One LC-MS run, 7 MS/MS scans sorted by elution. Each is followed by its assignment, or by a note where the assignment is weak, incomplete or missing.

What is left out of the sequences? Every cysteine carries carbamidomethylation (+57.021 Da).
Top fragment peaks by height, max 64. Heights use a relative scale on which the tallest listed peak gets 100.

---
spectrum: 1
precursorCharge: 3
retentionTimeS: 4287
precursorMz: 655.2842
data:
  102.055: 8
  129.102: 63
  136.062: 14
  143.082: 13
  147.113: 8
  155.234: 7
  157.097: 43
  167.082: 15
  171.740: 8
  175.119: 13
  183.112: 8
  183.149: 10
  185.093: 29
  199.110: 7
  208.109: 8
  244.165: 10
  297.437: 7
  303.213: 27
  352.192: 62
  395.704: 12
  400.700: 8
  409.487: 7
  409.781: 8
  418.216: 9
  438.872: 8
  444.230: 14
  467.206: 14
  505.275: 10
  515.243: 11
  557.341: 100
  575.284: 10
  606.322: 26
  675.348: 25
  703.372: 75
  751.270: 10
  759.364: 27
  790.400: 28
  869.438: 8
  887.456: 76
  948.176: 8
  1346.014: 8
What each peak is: 147.113 (y(1) +K), 303.213 (y(2) +R), 505.275 (y(4) +SD), 606.322 (y(5) +T), 703.372 (y(6) +P), 352.192 (y(6)^2), 790.400 (y(7) +S), 395.704 (y(7)^2), 887.456 (y(8) +P), 444.230 (y(8)^2), 129.102 (y(1)-H2O), 869.438 (y(8)-H2O), 515.243 (b(5)-H3PO4), 157.097 (internal PS-CO), 167.082 (internal PS-H2O), 185.093 (internal PS), 102.055 (imm. E)
Best hit: TS(ph)SKESS(ph)PIPSPTSDRK
Confidence: very low
Alternative assignments: TSS(ph)KESS(ph)PIPSPTSDRK, very low; TSSKES(ph)S(ph)PIPSPTSDRK, very low; T(ph)SSKESS(ph)PIPSPTSDRK, very low

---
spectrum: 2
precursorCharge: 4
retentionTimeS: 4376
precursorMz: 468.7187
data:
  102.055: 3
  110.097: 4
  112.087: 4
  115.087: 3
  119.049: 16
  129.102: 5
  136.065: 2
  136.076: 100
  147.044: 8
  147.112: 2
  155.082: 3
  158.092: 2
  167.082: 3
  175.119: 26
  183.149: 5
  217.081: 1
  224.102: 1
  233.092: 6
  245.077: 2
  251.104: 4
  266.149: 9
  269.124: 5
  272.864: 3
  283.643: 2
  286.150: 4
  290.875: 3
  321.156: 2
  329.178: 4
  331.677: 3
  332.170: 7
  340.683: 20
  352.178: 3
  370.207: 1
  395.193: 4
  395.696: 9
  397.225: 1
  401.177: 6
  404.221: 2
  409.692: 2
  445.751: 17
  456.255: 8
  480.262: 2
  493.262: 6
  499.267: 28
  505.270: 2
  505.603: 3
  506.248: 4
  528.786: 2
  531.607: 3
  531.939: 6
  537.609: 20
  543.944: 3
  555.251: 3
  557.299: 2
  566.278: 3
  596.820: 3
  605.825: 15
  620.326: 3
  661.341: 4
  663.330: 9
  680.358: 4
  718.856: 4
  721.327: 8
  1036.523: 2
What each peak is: 175.119 (y(1) +R), 680.358 (y(5)), 340.683 (y(5)^2), 397.225 (y(6)^2 +L), 445.751 (y(7)^2 +P), 158.092 (y(1)-NH3), 566.278 (y(4)-NH3), 283.643 (y(4)-NH3^2), 663.330 (y(5)-NH3), 331.677 (y(5)-H2O^2), 332.170 (y(5)-NH3^2), 480.262 (y(8)-H3PO4^2), 528.786 (y(9)-H3PO4^2), 557.299 (y(10)-H3PO4^2), 605.825 (y(11)-H3PO4^2), 251.104 (a(2)), 155.082 (internal PG), 217.081 (internal DE-CO), 245.077 (internal DE), 286.150 (internal ER), 401.177 (internal DER), 506.248 (internal PHRD), 102.055 (imm. E), 112.087 (imm. R-NH3), 136.076 (imm. Y)
Best hit: YDERPGPS(ph)PLPHRDR
Confidence: high

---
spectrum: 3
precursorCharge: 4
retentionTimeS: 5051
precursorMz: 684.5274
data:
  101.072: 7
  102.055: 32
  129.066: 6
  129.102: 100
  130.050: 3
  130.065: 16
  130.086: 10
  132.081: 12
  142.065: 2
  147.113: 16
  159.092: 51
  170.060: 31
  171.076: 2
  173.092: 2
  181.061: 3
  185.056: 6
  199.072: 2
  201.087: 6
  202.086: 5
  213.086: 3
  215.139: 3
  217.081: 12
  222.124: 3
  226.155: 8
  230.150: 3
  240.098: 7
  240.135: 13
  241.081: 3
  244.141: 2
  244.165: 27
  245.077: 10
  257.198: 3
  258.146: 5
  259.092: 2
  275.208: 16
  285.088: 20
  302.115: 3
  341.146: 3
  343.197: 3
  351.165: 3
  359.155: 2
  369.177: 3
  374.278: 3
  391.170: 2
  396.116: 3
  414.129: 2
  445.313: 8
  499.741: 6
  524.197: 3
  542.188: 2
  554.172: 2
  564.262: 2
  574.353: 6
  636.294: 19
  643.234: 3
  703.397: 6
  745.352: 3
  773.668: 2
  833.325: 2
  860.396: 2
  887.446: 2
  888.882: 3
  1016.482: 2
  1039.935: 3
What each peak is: 147.113 (y(1) +K), 275.208 (y(2) +K), 374.278 (y(3) +V), 445.313 (y(4) +A), 574.353 (y(5) +E), 703.397 (y(6) +E), 302.115 (b(2) +WD), 129.102 (y(1)-H2O), 130.086 (y(1)-NH3), 257.198 (y(2)-H2O), 343.197 (y(6)-H2O^2), 887.446 (y(8)-H3PO4), 1016.482 (y(9)-H3PO4), 542.188 (b(4)-NH3), 643.234 (b(5)-NH3), 341.146 (internal EQT-H2O), 359.155 (internal EQT), 101.072 (imm. Q), 102.055 (imm. E), 159.092 (imm. W)
Best hit: WDEQTSNTKGDDDEES(ph)DEEAVKK
Confidence: medium
Alternative assignments: WDEQTSNT(ph)KGDDDEESDEEAVKK, very low

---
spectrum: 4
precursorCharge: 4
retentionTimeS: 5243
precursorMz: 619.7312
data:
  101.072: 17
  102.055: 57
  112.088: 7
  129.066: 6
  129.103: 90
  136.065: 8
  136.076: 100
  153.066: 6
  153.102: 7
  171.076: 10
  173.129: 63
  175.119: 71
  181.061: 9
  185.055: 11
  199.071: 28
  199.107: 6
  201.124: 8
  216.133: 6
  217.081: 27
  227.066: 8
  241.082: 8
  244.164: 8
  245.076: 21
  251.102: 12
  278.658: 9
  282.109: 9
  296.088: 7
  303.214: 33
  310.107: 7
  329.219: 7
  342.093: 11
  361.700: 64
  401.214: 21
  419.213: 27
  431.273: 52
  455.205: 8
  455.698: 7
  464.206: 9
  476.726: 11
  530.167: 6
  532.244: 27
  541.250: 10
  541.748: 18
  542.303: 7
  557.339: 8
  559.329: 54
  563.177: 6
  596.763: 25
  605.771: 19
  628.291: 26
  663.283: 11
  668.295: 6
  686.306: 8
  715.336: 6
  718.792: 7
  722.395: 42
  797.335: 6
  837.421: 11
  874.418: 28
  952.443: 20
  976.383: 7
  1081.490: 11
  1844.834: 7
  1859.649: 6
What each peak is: 175.119 (y(1) +R), 303.214 (y(2) +K), 431.273 (y(3) +Q), 559.329 (y(4) +Q), 722.395 (y(5) +Y), 361.700 (y(5)^2), 837.421 (y(6) +D), 419.213 (y(6)^2), 952.443 (y(7) +D), 476.726 (y(7)^2), 1081.490 (y(8) +E), 541.250 (y(8)^2), 605.771 (y(9)^2 +E), 663.283 (y(10)^2 +D), 216.133 (b(2) +KS), 329.219 (b(3) +L), 542.303 (y(4)-NH3), 532.244 (y(8)-H2O^2), 596.763 (y(9)-H2O^2), 718.792 (y(11)-H2O^2), 199.107 (b(2)-NH3), 628.291 (b(6)-H3PO4), 173.129 (internal SL-CO), 201.124 (internal SL), 217.081 (internal DE-CO), 227.066 (internal DE-H2O), 245.076 (internal DE), 101.072 (imm. Q), 102.055 (imm. E), 112.088 (imm. R-NH3), 136.076 (imm. Y)
Best hit: KSLDS(ph)DES(ph)EDEEDDYQQKR
Confidence: high

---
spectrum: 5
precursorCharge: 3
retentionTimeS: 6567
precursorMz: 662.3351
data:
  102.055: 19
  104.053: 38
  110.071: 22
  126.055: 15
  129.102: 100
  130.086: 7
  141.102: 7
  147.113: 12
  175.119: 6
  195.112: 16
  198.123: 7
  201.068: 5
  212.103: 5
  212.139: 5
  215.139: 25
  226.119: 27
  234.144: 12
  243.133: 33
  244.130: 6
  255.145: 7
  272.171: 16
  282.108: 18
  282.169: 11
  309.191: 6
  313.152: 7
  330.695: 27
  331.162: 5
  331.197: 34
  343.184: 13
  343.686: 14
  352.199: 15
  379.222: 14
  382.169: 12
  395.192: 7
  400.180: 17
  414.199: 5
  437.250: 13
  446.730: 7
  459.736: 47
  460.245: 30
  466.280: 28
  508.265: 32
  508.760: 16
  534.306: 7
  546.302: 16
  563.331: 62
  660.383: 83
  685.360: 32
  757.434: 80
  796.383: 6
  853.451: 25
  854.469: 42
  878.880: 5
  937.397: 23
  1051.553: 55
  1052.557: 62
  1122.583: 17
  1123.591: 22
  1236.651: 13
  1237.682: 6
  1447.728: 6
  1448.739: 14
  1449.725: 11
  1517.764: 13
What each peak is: 175.119 (y(1) +R), 272.171 (y(2) +P), 466.280 (y(4) +PP), 563.331 (y(5) +P), 282.169 (y(5)^2), 660.383 (y(6) +P), 330.695 (y(6)^2), 757.434 (y(7) +P), 379.222 (y(7)^2), 243.133 (b(2) +LE), 937.397 (b(9)), 255.145 (y(2)-NH3), 352.199 (y(3)-NH3), 546.302 (y(5)-NH3), 215.139 (a(2)), 212.103 (internal GGP), 437.250 (internal PKGGP), 534.306 (internal PKGGPP), 102.055 (imm. E)
Best hit: LESTS(ph)PKGGPPPPPPPPPR
Confidence: low
Alternative assignments: LES(ph)TSPKGGPPPPPPPPPR, very low; LEST(ph)SPKGGPPPPPPPPPR, very low

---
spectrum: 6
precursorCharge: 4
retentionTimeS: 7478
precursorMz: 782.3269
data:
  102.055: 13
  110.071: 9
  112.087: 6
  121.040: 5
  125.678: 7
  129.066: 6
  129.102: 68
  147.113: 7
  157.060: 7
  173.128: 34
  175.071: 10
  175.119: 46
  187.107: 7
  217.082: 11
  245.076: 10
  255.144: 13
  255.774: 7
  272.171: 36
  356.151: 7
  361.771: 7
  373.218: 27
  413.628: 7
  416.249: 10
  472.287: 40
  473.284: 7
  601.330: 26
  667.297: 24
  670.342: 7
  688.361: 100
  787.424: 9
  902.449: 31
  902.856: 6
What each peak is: 175.119 (y(1) +R), 272.171 (y(2) +P), 373.218 (y(3) +T), 472.287 (y(4) +V), 601.330 (y(5) +E), 688.361 (y(6) +S), 787.424 (y(7) +V), 902.449 (y(8) +D), 416.249 (b(4)), 255.144 (y(2)-NH3), 157.060 (internal SS-H2O), 175.071 (internal SS), 187.107 (internal VS), 217.082 (internal SE), 245.076 (internal DE), 102.055 (imm. E), 112.087 (imm. R-NH3)
Best hit: KVTSPS(ph)SSSSSSSSDSESDDEADVSEVTPR
Confidence: very low
Alternative assignments: KVTSPSS(ph)SSSSSSSDSESDDEADVSEVTPR, very low; KVTSPSSS(ph)SSSSSSDSESDDEADVSEVTPR, very low; KVTSPSSSS(ph)SSSSSDSESDDEADVSEVTPR, very low

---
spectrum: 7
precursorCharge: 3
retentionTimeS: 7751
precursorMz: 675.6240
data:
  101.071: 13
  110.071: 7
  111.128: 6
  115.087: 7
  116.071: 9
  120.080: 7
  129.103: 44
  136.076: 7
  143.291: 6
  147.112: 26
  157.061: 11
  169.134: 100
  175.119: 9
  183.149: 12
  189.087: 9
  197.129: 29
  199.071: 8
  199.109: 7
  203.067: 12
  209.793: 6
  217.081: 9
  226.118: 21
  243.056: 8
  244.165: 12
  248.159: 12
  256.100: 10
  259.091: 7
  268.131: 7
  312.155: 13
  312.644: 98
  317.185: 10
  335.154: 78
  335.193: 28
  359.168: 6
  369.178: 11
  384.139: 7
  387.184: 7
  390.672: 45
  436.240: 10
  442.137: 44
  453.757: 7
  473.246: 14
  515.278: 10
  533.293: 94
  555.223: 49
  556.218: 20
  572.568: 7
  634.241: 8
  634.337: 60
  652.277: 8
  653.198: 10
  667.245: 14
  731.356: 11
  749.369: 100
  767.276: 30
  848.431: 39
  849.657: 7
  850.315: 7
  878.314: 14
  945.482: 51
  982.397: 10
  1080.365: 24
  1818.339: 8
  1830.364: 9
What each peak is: 147.112 (y(1) +K), 248.159 (y(2) +T), 335.193 (y(3) +S), 436.240 (y(4) +T), 533.293 (y(5) +P), 634.337 (y(6) +T), 749.369 (y(7) +D), 848.431 (y(8) +V), 945.482 (y(9) +P), 473.246 (y(9)^2), 653.198 (b(5)), 878.314 (b(7) +PQ), 1080.365 (b(9) +SD), 129.103 (y(1)-H2O), 116.071 (y(2)-NH3^2), 317.185 (y(3)-H2O), 515.278 (y(5)-H2O), 731.356 (y(7)-H2O), 555.223 (b(5)-H3PO4), 652.277 (b(6)-H3PO4), 982.397 (b(9)-H3PO4), 183.149 (a(2)), 850.315 (a(7)), 169.134 (internal PV-CO), 189.087 (internal TS), 197.129 (internal PV), 199.071 (internal DT-H2O), 199.109 (internal TP), 203.067 (internal SD), 217.081 (internal DT), 226.118 (internal PQ), 312.155 (internal DPV), 387.184 (internal TPTS), 101.071 (imm. Q)
Best hit: IPCDS(ph)PQSDPVDTPTSTK
Confidence: high

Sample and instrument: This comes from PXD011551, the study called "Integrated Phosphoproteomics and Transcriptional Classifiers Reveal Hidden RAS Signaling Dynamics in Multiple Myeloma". The sample comes from Homo sapiens. Conditions of this sample: health: multiple myeloma; strain: MM.1S; extract: phosphopeptide enrichment (Fe3+-IMAC). Cleavage enzyme: trypsin. Spectra were recorded on Q Exactive Plus using HCD fragmentation.